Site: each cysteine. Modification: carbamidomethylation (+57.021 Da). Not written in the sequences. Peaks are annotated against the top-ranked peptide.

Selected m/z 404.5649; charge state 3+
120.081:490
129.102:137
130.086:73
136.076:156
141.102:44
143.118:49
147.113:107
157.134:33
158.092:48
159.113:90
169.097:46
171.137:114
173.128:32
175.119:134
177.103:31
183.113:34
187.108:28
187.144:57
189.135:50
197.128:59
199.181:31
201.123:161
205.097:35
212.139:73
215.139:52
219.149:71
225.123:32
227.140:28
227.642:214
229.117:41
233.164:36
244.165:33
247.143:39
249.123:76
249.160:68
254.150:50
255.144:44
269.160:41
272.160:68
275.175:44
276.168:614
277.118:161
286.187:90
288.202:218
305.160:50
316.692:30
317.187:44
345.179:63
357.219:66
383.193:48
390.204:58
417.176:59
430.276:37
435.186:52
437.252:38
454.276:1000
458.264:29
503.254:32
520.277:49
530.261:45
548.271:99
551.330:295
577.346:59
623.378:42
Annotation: y1 +R (175.119); y2 +I (288.202); b3 +ALS (272.160); b5 +TF (520.277); y1-NH3 (158.092); y3-H2O (357.219); b3-H2O (254.150); a2 (157.134); a3 (244.165); Imm-F (120.081)
Top candidate: ALSTFLFGSIR
Probability correct: 0.60
Lower-ranked matches: none close
Precursor neutral mass: 1210.673 Da

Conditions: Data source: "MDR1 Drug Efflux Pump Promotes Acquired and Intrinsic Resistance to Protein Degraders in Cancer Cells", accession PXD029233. Sampled organism(s): Homo sapiens. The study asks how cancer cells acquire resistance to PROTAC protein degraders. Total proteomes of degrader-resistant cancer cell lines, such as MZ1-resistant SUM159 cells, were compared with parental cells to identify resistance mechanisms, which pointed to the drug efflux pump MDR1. Sample conditions: strain: SUM159; material: cancer cells; resistance: MZ1-resistant; extract: total proteome. The proteins were cleaved with trypsin. Fragmentation = HCD.